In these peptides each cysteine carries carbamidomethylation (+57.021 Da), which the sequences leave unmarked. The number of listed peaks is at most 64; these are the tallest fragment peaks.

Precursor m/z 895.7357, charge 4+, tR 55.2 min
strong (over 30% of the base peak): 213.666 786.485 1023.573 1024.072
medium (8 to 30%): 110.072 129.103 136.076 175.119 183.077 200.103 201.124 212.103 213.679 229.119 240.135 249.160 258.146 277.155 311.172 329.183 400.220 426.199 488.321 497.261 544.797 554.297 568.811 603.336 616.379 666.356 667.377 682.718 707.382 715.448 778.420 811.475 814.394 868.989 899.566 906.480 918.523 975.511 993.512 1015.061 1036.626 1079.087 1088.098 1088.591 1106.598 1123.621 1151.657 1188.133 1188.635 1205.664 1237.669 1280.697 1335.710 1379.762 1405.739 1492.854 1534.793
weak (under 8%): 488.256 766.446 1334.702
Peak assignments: -
Interpretation: no confident match
Measured neutral mass: 3578.914 Da

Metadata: The sample: material: SDS-PAGE gel band of immunoprecipitate; treatment: immunoprecipitation with monoclonal antibody; extract: antibody pull-down, in-gel digest. Protein digestion was performed with trypsin. Fragmentation method: HCD.